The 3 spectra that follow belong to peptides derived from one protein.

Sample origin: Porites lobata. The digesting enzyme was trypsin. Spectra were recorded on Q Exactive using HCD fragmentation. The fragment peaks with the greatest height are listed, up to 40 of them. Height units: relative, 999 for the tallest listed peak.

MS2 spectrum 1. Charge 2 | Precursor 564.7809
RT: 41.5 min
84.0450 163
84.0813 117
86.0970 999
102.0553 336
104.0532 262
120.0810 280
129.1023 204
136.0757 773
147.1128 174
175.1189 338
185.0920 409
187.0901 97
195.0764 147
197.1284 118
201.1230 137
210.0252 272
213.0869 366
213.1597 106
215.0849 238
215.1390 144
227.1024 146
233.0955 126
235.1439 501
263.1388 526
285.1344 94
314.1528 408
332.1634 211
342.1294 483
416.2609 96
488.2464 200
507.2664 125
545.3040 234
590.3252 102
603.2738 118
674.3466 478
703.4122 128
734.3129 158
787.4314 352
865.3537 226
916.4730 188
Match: DPELEEQIR
Match confidence: 0.99
Peak identities:
84.0450 163 = imm E-H2O
84.0813 117 = unknown
86.0970 999 = imm L/I
102.0553 336 = imm E
104.0532 262 = unknown
120.0810 280 = unknown
129.1023 204 = unknown
136.0757 773 = unknown
147.1128 174 = unknown
175.1189 338 = y1
185.0920 409 = a2
187.0901 97 = unknown
195.0764 147 = b2-H2O
197.1284 118 = unknown
201.1230 137 = unknown
210.0252 272 = unknown
213.0869 366 = b2
213.1597 106 = unknown
215.0849 238 = unknown
215.1390 144 = unknown
227.1024 146 = unknown
233.0955 126 = unknown
235.1439 501 = unknown
263.1388 526 = unknown
285.1344 94 = unknown
314.1528 408 = unknown
332.1634 211 = unknown
342.1294 483 = b3
416.2609 96 = y3
488.2464 200 = unknown
507.2664 125 = y8++
545.3040 234 = y4
590.3252 102 = unknown
603.2738 118 = unknown
674.3466 478 = y5
703.4122 128 = unknown
734.3129 158 = unknown
787.4314 352 = y6
865.3537 226 = unknown
916.4730 188 = y7

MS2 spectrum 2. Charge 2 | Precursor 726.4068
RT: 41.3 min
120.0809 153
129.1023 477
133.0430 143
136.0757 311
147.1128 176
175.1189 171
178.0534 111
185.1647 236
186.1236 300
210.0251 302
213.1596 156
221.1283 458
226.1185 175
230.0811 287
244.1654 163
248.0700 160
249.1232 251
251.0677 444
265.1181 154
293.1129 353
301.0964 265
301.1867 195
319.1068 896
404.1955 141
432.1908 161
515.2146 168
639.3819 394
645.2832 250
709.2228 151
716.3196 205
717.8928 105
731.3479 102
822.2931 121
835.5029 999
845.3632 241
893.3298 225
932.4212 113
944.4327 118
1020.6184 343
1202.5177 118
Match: C(cam)SALGKPVPQLGPK
Match confidence: 0.99
Peak identities:
120.0809 153 = unknown
129.1023 477 = y1-H2O
133.0430 143 = a1
136.0757 311 = unknown
147.1128 176 = y1
175.1189 171 = unknown
178.0534 111 = unknown
185.1647 236 = unknown
186.1236 300 = unknown
210.0251 302 = unknown
213.1596 156 = unknown
221.1283 458 = unknown
226.1185 175 = unknown
230.0811 287 = unknown
244.1654 163 = y2
248.0700 160 = b2
249.1232 251 = unknown
251.0677 444 = unknown
265.1181 154 = unknown
293.1129 353 = unknown
301.0964 265 = b3-H2O
301.1867 195 = y3
319.1068 896 = b3
404.1955 141 = a4
432.1908 161 = b4
515.2146 168 = unknown
639.3819 394 = y6
645.2832 250 = unknown
709.2228 151 = unknown
716.3196 205 = unknown
717.8928 105 = p-NH3++
731.3479 102 = unknown
822.2931 121 = unknown
835.5029 999 = y8
845.3632 241 = unknown
893.3298 225 = unknown
932.4212 113 = unknown
944.4327 118 = unknown
1020.6184 343 = y10
1202.5177 118 = unknown

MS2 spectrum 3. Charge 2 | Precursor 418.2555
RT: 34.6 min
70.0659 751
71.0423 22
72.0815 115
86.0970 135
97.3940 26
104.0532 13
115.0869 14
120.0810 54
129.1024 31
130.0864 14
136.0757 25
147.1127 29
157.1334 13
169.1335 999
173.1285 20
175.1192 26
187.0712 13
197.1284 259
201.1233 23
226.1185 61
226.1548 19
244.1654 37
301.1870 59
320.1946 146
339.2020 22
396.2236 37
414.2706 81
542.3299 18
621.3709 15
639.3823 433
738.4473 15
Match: PVPQLGPK
Match confidence: 0.99
Peak identities:
70.0659 751 = imm P
71.0423 22 = unknown
72.0815 115 = imm V
86.0970 135 = imm L/I
97.3940 26 = unknown
104.0532 13 = unknown
115.0869 14 = unknown
120.0810 54 = unknown
129.1024 31 = y1-H2O
130.0864 14 = y1-NH3
136.0757 25 = unknown
147.1127 29 = y1
157.1334 13 = unknown
169.1335 999 = a2
173.1285 20 = unknown
175.1192 26 = unknown
187.0712 13 = unknown
197.1284 259 = b2
201.1233 23 = unknown
226.1185 61 = internal-PQ
226.1548 19 = y2-H2O
244.1654 37 = y2
301.1870 59 = y3
320.1946 146 = y6++
339.2020 22 = internal-PQL
396.2236 37 = internal-PQLG
414.2706 81 = y4
542.3299 18 = y5
621.3709 15 = unknown
639.3823 433 = y6
738.4473 15 = y7

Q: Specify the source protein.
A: Transgelin (PLOB_00000053, A0ABN8MNQ7).

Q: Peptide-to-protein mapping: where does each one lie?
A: DPELEEQIR (23-31), CSALGKPVPQLGPK (131-144), PVPQLGPK (137-144).

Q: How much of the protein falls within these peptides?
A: 23 of 405 amino acid residues (6%).